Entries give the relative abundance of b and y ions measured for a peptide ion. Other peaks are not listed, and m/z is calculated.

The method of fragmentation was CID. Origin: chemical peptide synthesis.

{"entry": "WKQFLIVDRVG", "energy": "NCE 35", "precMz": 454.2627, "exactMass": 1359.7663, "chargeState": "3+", "Mz": [273.156,315.182,329.698,331.209,352.200,386.240,408.742,443.240,446.236,515.790,523.803,545.304,587.851,590.309,593.840,643.374,658.388,703.393,816.477], "i": [0.22,0.04,0.36,0.04,0.40,0.06,0.52,0.01,0.37,0.03,0.01,1.00,0.07,0.05,0.08,0.05,0.37,0.32,0.13], "annotation": ["y5^2+","b2","y6^2+","y3","b5^2+","y7^2+","b6^2+","b3","y4","b8^2+","y9^2+","y5","y10^2+","b4","b9^2+","b10^2+","y6","b5","b6"]}

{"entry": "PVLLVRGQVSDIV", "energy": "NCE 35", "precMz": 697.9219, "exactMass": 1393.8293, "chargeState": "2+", "Mz": [231.170,310.213,423.297,432.277,433.229,481.811,522.365,525.327,532.298,582.840,599.861,639.382,678.466,717.378,863.546,873.479,962.615,972.547,1049.647,1085.631,1164.674,1198.715], "i": [0.02,0.04,0.04,0.01,0.03,0.05,0.04,0.03,0.02,1.00,0.02,0.44,0.08,0.02,0.10,0.05,0.22,0.06,0.05,0.03,0.13,0.05], "annotation": ["y2","b3","b4","b8^2+","y4","b9^2+","b5","b10^2+","y5","b11^2+","y11^2+","b12^2+","b6","y7","b8","y8","b9","y9","b10","y10","b11","y11"]}

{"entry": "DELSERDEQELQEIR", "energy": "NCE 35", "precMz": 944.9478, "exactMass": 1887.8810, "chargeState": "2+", "Mz": [288.203,417.246,487.707,522.770,545.304,658.388,672.799,722.855,730.337,766.371,787.431,801.350,822.913,845.364,857.892,887.434,915.489,974.406,1044.532,1102.465,1159.559,1231.507,1344.591,1472.650,1601.693,1714.777], "i": [0.06,0.01,0.02,0.01,0.03,0.34,0.02,0.01,0.06,0.04,0.05,0.02,0.25,0.17,0.02,1.00,0.17,0.08,0.19,0.02,0.10,0.12,0.05,0.04,0.15,0.06], "annotation": ["y2","y3","b8^2+","y8^2+","y4","y5","b11^2+","y11^2+","b6","y12^2+","y6","b13^2+","y13^2+","b7","b14^2+","y14^2+","y7","b8","y8","b9","y9","b10","b11","b12","b13","b14"]}

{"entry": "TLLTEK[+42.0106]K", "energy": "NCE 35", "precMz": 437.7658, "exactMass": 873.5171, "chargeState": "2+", "Mz": [215.139,317.218,328.223,330.700,429.271,446.261,547.309,558.313,660.393,728.419], "i": [0.39,0.03,0.10,0.05,0.32,0.03,0.29,0.01,1.00,0.01], "annotation": ["b2","y2","b3","y5^2+","b4","y3","y4","b5","y5","b6"]}

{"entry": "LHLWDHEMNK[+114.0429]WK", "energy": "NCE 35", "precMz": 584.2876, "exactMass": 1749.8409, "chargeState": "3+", "Mz": [251.150,275.660,288.169,333.192,345.190,364.234,401.703,410.710,466.225,475.232,531.745,543.761,550.314,575.330,601.275,665.341,689.373,694.314,709.835,750.856,802.399,819.386,820.413,931.442,949.456,1201.542], "i": [0.41,0.02,0.02,0.04,0.02,0.15,0.10,0.03,0.16,0.06,0.10,0.25,0.08,0.33,0.08,0.09,0.13,0.35,0.06,1.00,0.10,0.08,0.25,0.02,0.08,0.01], "annotation": ["b2","b4^2+","y3^2+","y2","y4^2+","b3","b6^2+","y5^2+","b7^2+","y6^2+","b8^2+","y7^2+","b4","y3","y8^2+","b5","y4","y9^2+","b10^2+","y10^2+","b6","y11^2+","y5","b7","y6","y8"]}